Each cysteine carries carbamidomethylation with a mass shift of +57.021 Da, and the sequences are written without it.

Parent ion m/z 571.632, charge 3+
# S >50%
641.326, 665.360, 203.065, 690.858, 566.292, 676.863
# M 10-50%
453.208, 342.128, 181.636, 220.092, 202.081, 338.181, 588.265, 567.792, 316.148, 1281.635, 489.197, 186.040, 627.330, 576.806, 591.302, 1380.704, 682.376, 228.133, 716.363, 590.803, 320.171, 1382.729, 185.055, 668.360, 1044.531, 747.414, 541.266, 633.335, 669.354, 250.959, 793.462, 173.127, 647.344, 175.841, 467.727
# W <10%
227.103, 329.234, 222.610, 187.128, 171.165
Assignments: y2 (220.092) | b3 (338.181) | b4 (453.208) | b5 (566.292) | b6 (665.360) | b7 (793.462) | b10 2+ (567.792) | b11 (1281.635) | b11 2+ (641.326) | b12 (1380.704) | b12 2+ (690.858) | y2-H2O (202.081) | y2-NH3 (203.065) | y3-NH3 (316.148) | b3-H2O (320.171) | b6-H2O (647.344) | a2 (173.127) | int. PE (227.103) | int. LN (228.133) | int. PED (342.128) | int. PEDF (489.197) | int. PEDFV (588.265)
Candidate sequences:
* SLHDIVKPEDFVLNS (prob. 99%)
Formula: C77H121N19O25; Monoisotopic mass: 1711.8781 Da; Intensity explained: 66%; Source protein: V-type proton ATPase subunit C (VMA5, P31412); Protein positions: 174-188; Neutral mass: 1711.874 Da; Specificity: one end was not made by the enzyme

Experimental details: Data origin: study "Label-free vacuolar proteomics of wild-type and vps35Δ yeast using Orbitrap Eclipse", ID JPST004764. Derived from Saccharomyces cerevisiae. The study asks which proteins, especially retromer cargoes, accumulate in the vacuole when the retromer subunit Vps35 is missing. Vacuoles were isolated from wild-type and vps35 deletion budding yeast grown to stationary phase and compared by label-free proteomics. Experimental condition: strain: BY4741; material: isolated vacuoles; genotype: wild type; time: stationary phase. The proteins were cleaved with trypsin. Fragment spectra were generated by HCD and measured on Orbitrap Eclipse.